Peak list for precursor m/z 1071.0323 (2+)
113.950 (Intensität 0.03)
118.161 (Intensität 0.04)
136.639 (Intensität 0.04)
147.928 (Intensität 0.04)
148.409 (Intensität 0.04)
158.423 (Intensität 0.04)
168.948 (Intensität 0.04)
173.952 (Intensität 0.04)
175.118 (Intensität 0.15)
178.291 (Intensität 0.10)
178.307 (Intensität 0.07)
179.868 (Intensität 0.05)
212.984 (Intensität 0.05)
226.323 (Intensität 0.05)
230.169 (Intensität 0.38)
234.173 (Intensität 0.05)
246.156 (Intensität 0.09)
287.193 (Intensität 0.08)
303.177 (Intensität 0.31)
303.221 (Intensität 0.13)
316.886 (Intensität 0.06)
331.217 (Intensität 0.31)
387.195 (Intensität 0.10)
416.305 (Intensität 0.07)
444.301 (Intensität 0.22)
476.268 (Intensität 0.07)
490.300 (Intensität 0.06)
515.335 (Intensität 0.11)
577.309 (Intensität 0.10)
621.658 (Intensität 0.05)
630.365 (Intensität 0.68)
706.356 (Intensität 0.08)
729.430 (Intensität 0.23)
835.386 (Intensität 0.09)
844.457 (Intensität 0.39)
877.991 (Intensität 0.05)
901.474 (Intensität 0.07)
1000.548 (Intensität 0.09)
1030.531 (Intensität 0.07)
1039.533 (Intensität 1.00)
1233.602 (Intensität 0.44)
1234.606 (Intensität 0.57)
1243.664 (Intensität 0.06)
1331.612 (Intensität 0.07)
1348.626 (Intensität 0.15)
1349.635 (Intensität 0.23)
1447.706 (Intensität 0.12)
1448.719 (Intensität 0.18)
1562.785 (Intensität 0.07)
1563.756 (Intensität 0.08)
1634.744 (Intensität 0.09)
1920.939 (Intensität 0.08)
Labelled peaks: y1 = 175.118, whole tag = 230.169, y2 = 246.156, a1 = 303.221, b1 = 331.217, a2 = 416.305, b2 = 444.301, b3 = 515.335, y5-CH4SO = 577.309, b4 = 630.365, b5 = 729.430, y7-CH4SO = 835.386, b6 = 844.457, b7 = 901.474, b8 = 1000.548, y11-CH4SO = 1233.602, y11-CH4SO isotope = 1234.606, y12-CH4SO = 1348.626, y12-CH4SO isotope = 1349.635, y13-CH4SO = 1447.706, y13-CH4SO isotope = 1448.719
Plausible peptides:
1. (tmt)-TLADVN(deam)GVIEEEFTM(ox)AR [99%]
Modifications: a TMT 6/10/11-plex tag on the N-terminus, deamidation on N6 and oxidation on M15
Molecular formula: C89[13C]4H150N21[15N]O33S
Calculated mass: 2140.0561 Da
Matched intensity: 61%

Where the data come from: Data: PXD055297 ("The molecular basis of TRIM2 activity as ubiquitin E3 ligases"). Species listed for the study: Homo sapiens and Mus musculus. Conditions of this sample: method: TMT isobaric labelling, high pH reversed-phase fractionation, nanoLC-MS/MS DDA; fraction: fraction 7. Proteins were cut into peptides with trypsin. Dissociation method: HCD.